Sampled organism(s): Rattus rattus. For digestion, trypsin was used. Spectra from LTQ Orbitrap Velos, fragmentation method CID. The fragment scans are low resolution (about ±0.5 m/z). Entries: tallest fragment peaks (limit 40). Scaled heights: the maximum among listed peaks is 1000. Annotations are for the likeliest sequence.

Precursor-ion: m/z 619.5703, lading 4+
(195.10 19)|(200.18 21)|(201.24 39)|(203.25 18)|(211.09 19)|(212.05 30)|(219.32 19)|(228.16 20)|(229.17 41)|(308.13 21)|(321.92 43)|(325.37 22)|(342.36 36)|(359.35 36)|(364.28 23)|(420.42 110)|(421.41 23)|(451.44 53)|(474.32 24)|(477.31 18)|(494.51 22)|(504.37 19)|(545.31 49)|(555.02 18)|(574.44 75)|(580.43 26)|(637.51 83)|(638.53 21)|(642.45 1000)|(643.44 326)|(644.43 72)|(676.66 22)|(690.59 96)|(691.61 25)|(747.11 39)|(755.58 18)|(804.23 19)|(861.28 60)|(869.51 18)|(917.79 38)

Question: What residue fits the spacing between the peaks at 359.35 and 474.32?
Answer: Gap: 114.97 | Match: aspartate (D) | Residue mass: 115.03

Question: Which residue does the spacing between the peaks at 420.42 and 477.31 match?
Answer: The gap is 56.89, which matches glycine (G), residue mass 57.02.

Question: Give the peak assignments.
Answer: 359.35: y3 +IAR, 474.32: y4 +D, 545.31: y5 +A, 642.45: y6 +P, 321.92: y6^2, 420.42: b1 +[+304.2054]-D, 477.31: b2 +G, 364.28: b4^2 +HL, 494.51: b6^2 +LM[+15.9949], 580.43: b8^2 +DG, 690.59: b10^2 +GY, 747.11: b11^2 +I, 917.79: b14^2 +NNL, 229.17: y2-NH3, 342.36: y3-NH3, 421.41: b1 13C, 643.44: y6 13C

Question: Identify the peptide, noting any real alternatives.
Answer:
1) [+304.2054]-DGHLLM[+15.9949]DGGYINNLPADIAR | secure

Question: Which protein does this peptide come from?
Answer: Patatin-like phospholipase domain containing 6 (Pnpla6, M0R715, Rattus norvegicus), residues 1113 to 1132.

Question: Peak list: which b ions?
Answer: b1, b2, b4, b6, b8, b10, b11 and b14.

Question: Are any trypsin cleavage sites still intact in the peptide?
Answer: No site was missed.